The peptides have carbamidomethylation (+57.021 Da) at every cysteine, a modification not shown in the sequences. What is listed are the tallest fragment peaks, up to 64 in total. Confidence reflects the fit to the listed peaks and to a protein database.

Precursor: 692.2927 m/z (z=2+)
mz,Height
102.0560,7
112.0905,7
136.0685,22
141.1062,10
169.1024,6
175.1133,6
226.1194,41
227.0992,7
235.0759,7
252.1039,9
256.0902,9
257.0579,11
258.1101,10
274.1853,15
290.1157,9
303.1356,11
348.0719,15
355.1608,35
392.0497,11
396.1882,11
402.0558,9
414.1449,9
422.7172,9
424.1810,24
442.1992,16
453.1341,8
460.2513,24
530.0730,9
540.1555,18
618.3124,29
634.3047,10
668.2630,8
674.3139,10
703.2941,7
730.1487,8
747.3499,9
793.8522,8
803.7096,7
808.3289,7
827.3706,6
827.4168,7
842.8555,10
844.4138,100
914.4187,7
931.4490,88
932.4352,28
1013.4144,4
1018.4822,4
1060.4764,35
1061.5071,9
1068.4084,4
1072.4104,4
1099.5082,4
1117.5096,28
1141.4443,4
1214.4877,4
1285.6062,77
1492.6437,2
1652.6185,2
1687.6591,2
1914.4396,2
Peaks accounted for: y2 (274.19) | y4 (460.25) | y6 (618.31) | y7 (747.35) | y8 (844.41) | y8++ (422.72) | y9 (931.45) | y10 (1060.48) | y11 (1117.51) | b4 (453.13) | y8-NH3 (827.37) | y9-NH3 (914.42) | y11-H2O (1099.51) | b3-H3PO4 (226.12) | b4-H3PO4 (355.16) | b5-H3PO4 (442.20) | internal-PE (227.10) | imm E (102.06)
Peptide: S(ph)VGESPESAGEVR - high, 99%
Elemental formula: C52H87N16O26P
Calculated mass: 1382.5715 Da
Share of listed intensity explained: 51%
Backbone bonds with an ion: 8 of 12
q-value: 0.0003
Measured neutral mass: 1382.571 Da
Residues the ladder does not order: S1-V2, S8-A9, G10-E11, V12-R13

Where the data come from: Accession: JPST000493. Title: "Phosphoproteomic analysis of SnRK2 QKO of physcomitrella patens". The sample: organism: Physcomitrella patens. Enzymatic digestion was performed using trypsin. Acquisition instrument: TripleTOF 5600.